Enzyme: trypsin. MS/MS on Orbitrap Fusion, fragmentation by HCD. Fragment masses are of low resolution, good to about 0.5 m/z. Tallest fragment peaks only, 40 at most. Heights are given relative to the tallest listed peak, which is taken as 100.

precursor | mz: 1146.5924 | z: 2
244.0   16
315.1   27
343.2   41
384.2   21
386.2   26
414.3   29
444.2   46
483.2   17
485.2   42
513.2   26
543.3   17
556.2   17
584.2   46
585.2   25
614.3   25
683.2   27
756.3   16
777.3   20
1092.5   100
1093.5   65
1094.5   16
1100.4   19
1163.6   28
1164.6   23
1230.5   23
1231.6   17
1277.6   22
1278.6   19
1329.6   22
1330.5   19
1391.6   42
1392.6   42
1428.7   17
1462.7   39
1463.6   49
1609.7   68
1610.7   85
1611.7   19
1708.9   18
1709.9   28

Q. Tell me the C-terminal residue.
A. R, that is, arginine.

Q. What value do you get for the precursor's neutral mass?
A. First m/z − 1.00728, then × 2: 2291.170 Da.

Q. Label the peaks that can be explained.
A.
343.2	y3 +PAR
444.2	y4 +T
543.3	y5 +V
614.3	y6 +A
777.3	y7 +Y
1092.5	y10 +PAF
1163.6	y11 +A
1277.6	y12 +N
1391.6	y13 +N
1462.7	y14 +A
1609.7	y15 +F
1708.9	y16 +V
315.1	b4
414.3	b5 +V
513.2	b6 +V
584.2	b7 +A
683.2	b8 +V
386.2	a5
485.2	a6
556.2	a7
1093.5	y10 isotope
1164.6	y11 isotope
1278.6	y12 isotope
1392.6	y13 isotope
1610.7	y15 isotope

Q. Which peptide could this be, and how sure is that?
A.
1) AEGGVVAVFANNAPAFYAVTPAR 99%

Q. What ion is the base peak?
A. That peak, m/z 1092.5, is y10: the last 10 residues (PAFYAVTPAR), charge 1+.

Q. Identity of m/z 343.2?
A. m/z 343.2 = y3; the last 3 residues (PAR), charge 1+.

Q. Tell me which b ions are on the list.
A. b4, b5, b6, b7 and b8.